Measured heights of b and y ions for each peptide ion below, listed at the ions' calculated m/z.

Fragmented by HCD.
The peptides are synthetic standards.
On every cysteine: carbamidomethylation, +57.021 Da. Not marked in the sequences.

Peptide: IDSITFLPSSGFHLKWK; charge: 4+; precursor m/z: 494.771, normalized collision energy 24
(147.1128 3) y1;
(229.1183 3) b2;
(316.1503 1) b3;
(333.1921 1) y2;
(396.2171 37) y10(3+);
(433.9118 3) y11(3+);
(501.7796 3) y8(2+);
(530.2820 2) b5;
(545.2957 6) y9(2+);
(593.8220 100) y10(2+);
(621.6649 1) y16(3+);
(650.3641 8) y11(2+);
(677.3505 14) b6;
(711.4301 1) y5;
(774.4221 2) y13(2+);
(790.4345 1) b7

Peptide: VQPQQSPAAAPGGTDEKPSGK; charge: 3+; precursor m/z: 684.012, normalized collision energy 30
(147.1128 4) y1;
(204.1343 2) y2;
(228.1343 40) b2;
(388.2191 21) y4;
(459.7300 3) y9(2+);
(488.2407 3) y10(2+);
(516.3140 4) y5;
(536.7671 100) y11(2+);
(572.2856 13) y12(2+);
(607.8042 4) y13(2+);
(645.3566 8) y6;
(668.3362 4) b6;
(691.8492 14) y15(2+);
(735.3652 11) y16(2+);
(760.3835 5) y7;
(799.3945 8) y17(2+);
(836.4261 4) b8;
(861.4312 3) y8;
(907.4632 3) b9;
(911.9501 95) y19(2+);
(918.4527 5) y9;
(975.4742 10) y10;
(978.5003 4) b10;
(1072.5270 58) y11;
(1143.5641 10) y12;
(1382.6910 10) y15;
(1469.7230 5) y16

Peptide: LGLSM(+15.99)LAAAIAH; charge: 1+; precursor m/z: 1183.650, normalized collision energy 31
(156.0768 41) y1;
(227.1139 37) y2;
(340.1979 20) y3;
(411.2350 44) y4;
(482.2722 49) y5;
(518.2643 19) b5;
(553.3093 27) y6;
(631.3484 9) b6;
(666.3933 12) y7;
(702.3855 22) b7;
(773.4226 53) b8;
(844.4597 100) b9;
(957.5438 28) b10;
(1028.5809 19) b11

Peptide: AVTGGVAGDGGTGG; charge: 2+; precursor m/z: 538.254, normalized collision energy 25
(133.0608 100) y2;
(171.1128 80) b2;
(234.1084 31) y3;
(272.1605 24) b3;
(291.1299 4) y4;
(329.1819 4) b4;
(348.1514 11) y5;
(386.2034 43) b5;
(485.2718 61) b6;
(520.1998 38) y7;
(556.3090 37) b7;
(591.2369 82) y8;
(613.3304 5) b8;
(690.3053 4) y9;
(728.3574 15) b9;
(747.3268 3) y10;
(785.3788 7) b10;
(804.3483 8) y11;
(842.4003 25) b11;
(905.3959 10) y12;
(943.4479 29) b12

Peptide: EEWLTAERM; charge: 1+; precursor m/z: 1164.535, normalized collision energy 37
(150.0583 4) y1;
(259.0925 87) b2;
(306.1594 48) y2;
(435.2020 8) y3;
(445.1718 100) b3;
(506.2391 16) y4;
(558.2559 20) b4;
(607.2868 12) y5;
(659.3035 10) b5;
(720.3709 8) y6;
(730.3406 4) b6;
(906.4502 40) y7;
(1015.4843 35) b8;
(1035.4928 13) y8

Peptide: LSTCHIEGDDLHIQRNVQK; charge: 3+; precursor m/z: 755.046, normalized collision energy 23
(147.1128 16) y1;
(201.1234 11) b2;
(568.3384 83) y9(2+);
(599.2606 20) b5;
(625.8518 34) y10(2+);
(689.8065 34) b12(2+);
(711.8760 24) y12(2+);
(712.3447 48) b6;
(746.3484 100) b13(2+);
(776.3973 63) y13(2+);
(832.9394 60) y14(2+);
(841.3873 14) b7;
(885.5265 14) y7;
(901.4688 42) y15(2+);
(981.4841 14) y16(2+);
(1032.0079 18) y17(2+);
(1059.0133 18) b18(2+);
(1128.4626 41) b10